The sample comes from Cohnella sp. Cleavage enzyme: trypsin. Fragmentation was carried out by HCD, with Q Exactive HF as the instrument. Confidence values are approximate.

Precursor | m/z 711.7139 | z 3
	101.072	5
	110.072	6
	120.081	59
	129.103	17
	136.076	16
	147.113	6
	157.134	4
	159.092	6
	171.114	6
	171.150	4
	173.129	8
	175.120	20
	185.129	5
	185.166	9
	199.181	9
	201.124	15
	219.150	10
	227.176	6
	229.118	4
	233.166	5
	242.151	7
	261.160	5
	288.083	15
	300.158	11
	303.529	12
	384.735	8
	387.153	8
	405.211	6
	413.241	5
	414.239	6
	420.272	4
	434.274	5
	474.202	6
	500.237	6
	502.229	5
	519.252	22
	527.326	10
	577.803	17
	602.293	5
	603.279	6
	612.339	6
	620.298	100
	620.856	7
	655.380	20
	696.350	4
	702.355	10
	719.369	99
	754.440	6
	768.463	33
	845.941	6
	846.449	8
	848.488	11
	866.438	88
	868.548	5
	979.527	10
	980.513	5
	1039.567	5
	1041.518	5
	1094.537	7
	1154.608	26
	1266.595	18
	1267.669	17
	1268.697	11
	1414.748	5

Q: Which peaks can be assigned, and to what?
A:
175.12,y1 +R
405.21,y3 +TE
519.25,y4 +N
620.30,y5 +T
719.37,y6 +V
866.44,y7 +F
979.53,y8 +L
1094.54,y9 +D
1266.60,y11 +GD
171.11,b2 +LG
414.24,b4 +DK
527.33,b5 +I
655.38,b6 +Q
768.46,b7 +L
384.74,b7++
434.27,b8++ +V
1039.57,b10 +GD
1154.61,b11 +D
577.80,b11++
1267.67,b12 +L
1414.75,b13 +F
502.23,y4-NH3
602.29,y5-H2O
603.28,y5-NH3
702.36,y6-NH3
173.13,internal VT-CO
201.12,internal VT
229.12,internal DL
233.17,internal LF-CO
242.15,internal IQ
261.16,internal LF
288.08,internal GDD
387.15,internal VGDD
101.07,immonium Q
120.08,immonium F

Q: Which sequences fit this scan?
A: {"LGDKIQLVGDDLFVTNTER": "firm, 99%"}

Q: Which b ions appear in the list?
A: b2, b4, b5, b6, b7, b8, b10, b11, b12 and b13.

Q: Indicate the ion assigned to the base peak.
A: Peak at m/z 620.298, assigned y5: the last 5 residues (TNTER), charge 1+.